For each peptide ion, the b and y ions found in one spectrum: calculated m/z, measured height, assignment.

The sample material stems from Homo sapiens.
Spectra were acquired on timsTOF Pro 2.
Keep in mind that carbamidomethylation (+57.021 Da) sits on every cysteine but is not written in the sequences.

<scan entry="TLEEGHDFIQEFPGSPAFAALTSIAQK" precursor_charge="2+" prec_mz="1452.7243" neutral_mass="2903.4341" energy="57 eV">
<masses>546.32 667.30 760.46 831.49 1042.48 1217.69 1446.65</masses>
<heights>53 100 81 87 64 22 75</heights>
<label>"y5" "b6" "y7" "y8" "b9" "y12" "b12"</label>
</scan>

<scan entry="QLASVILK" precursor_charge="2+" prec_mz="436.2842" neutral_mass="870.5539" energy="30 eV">
<masses>260.20 313.19 373.28 400.22 472.35 499.29 559.38 612.37 630.42 743.50</masses>
<heights>79 83 100 60 41 60 69 66 70 38</heights>
<label>"y2" "b3" "y3" "b4" "y4" "b5" "y5" "b6" "y6" "y7"</label>
</scan>

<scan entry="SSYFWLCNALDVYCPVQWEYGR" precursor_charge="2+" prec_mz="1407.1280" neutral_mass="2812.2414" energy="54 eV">
<masses>395.20 485.20 524.25 671.28 710.33 784.37 838.38 1034.51 1058.44 1129.48 1194.54 1357.59 1357.60 1456.66 1456.67 1571.69 1619.72</masses>
<heights>56 58 84 67 63 70 100 54 32 26 26 81 84 72 8 21 40</heights>
<label>"y3" "b4" "y4" "b5" "y5" "b6" "y6" "y8" "b8" "b9" "y9" "b11" "y10" "b12" "y11" "y12" "b13"</label>
</scan>

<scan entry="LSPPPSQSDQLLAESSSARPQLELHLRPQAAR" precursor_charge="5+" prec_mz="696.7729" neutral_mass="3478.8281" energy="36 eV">
<masses>395.23 445.25 531.32 542.30 707.37 764.94 909.43 1037.49 1150.57</masses>
<heights>100 55 56 55 51 91 19 69 81</heights>
<label>"b4" "y4" "y9^2+" "y5" "b7" "y13^2+" "b9" "b10" "b11"</label>
</scan>

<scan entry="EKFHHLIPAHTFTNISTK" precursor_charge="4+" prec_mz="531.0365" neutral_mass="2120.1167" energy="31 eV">
<masses>248.16 332.19 340.17 542.27 562.32 605.83 608.82 656.35 663.37 679.33 721.90 780.41 790.43 792.42 810.44 837.43 905.50 911.48 1073.59</masses>
<heights>77 59 55 47 33 67 54 55 41 42 100 88 73 23 42 16 72 49 47</heights>
<label>"y2" "y6^2+" "b5^2+" "b4" "y5" "b10^2+" "y11^2+" "b11^2+" "y6" "b5" "y13^2+" "b13^2+" "y14^2+" "b6" "y7" "b14^2+" "b7" "y8" "b9"</label>
</scan>

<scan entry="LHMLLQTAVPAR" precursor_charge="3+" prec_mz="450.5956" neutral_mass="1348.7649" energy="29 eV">
<masses>251.15 343.21 382.19 419.24 442.28 495.27 513.31 588.33 608.36 614.36 736.42 742.42 837.47 908.50</masses>
<heights>34 84 37 39 84 80 52 31 76 100 34 24 26 17</heights>
<label>"b2" "y3" "b3" "b7^2+" "y4" "b4" "y5" "b11^2+" "b5" "y6" "b6" "y7" "b7" "b8"</label>
</scan>

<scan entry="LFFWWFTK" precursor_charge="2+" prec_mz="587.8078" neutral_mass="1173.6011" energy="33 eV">
<masses>248.16 261.16 395.23 408.23 581.31 594.31 767.39 914.46 1061.52</masses>
<heights>45 77 61 45 39 6 78 100 6</heights>
<label>"y2" "b2" "y3" "b3" "y4" "b4" "y5" "y6" "y7"</label>
</scan>

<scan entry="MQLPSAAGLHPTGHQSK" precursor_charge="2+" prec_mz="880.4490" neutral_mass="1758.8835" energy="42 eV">
<masses>499.26 628.31 699.35 754.38 1006.51 1061.55 1204.61 1387.71</masses>
<heights>72 54 35 100 43 50 7 43</heights>
<label>"y4" "b6" "b7" "y7" "b10" "y10" "b12" "y14"</label>
</scan>

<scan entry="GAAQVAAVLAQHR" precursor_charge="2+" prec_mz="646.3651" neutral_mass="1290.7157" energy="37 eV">
<masses>312.18 328.16 427.23 440.24 498.27 511.27 569.30 624.36 668.37 723.43 794.46 865.50 964.57 1092.63 1117.61</masses>
<heights>36 38 28 26 27 31 7 37 16 66 91 100 26 22 24</heights>
<label>"y2" "b4" "b5" "y3" "b6" "y4" "b7" "y5" "b8" "y6" "y7" "y8" "y9" "y10" "b12"</label>
</scan>

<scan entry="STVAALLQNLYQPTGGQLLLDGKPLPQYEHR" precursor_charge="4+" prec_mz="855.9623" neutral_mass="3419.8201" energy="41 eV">
<masses>288.16 359.19 415.20 430.23 441.22 543.31 612.83 656.40 670.34 726.88 783.43 784.46 829.40 839.97 898.50 904.00 932.51 961.02 1011.54 1011.58 1039.53 1060.07 1124.10 1167.63 1174.65 1205.63 1224.65 1262.17 1302.71 1319.19 1339.68 1439.76 1452.76 1565.84</masses>
<heights>39 57 69 100 66 61 50 60 39 37 63 43 74 55 60 45 56 51 45 53 6 84 70 28 32 51 46 59 35 51 41 24 49 22</heights>
<label>"b3" "b4" "y6^2+" "b5" "y3" "b6" "y10^2+" "b7" "y11^2+" "y12^2+" "y13^2+" "b8" "y6" "y14^2+" "b9" "y15^2+" "y16^2+" "y17^2+" "y18^2+" "b10" "y8" "y19^2+" "y20^2+" "y9" "b11" "y21^2+" "y10" "y22^2+" "b12" "y23^2+" "y11" "y25^2+" "y12" "y13"</label>
</scan>

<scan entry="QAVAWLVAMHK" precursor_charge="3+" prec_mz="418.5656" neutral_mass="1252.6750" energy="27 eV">
<masses>284.17 299.17 349.70 370.21 415.21 442.74 486.25 556.29 585.32 669.37 698.40 884.48 955.52</masses>
<heights>22 57 100 41 50 60 39 49 70 68 54 39 80</heights>
<label>"y2" "b3" "y6^2+" "b4" "y3" "y7^2+" "y4" "b5" "y5" "b6" "y6" "y7" "y8"</label>
</scan>

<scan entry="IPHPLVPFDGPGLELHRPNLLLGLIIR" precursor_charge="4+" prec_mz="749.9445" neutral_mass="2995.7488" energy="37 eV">
<masses>211.14 329.21 348.20 399.28 401.29 445.26 514.37 537.29 558.34 571.39 585.82 614.33 639.42 657.41 670.87 684.48 707.95 735.39 754.46 764.50 797.56 829.02 860.46 885.56 901.53 910.64 914.07 938.52 962.60 991.11 1016.56 1048.62 1073.58 1122.15 1170.63 1170.68 1227.65 1276.76 1340.74</masses>
<heights>51 43 27 45 37 35 36 63 28 94 40 39 51 100 19 41 79 45 4 37 27 47 21 29 59 22 48 23 45 83 43 84 39 33 4 51 32 15 39</heights>
<label>"b2" "b6^2+" "b3" "y7^2+" "y3" "b4" "y4" "b10^2+" "b5" "y5" "b11^2+" "b12^2+" "y11^2+" "b6" "b13^2+" "y6" "y12^2+" "b14^2+" "b7" "y13^2+" "y7" "y14^2+" "b16^2+" "y15^2+" "b8" "y8" "y16^2+" "b17^2+" "y17^2+" "y18^2+" "b9" "y19^2+" "b10" "y20^2+" "b11" "y21^2+" "b12" "y23^2+" "b13"</label>
</scan>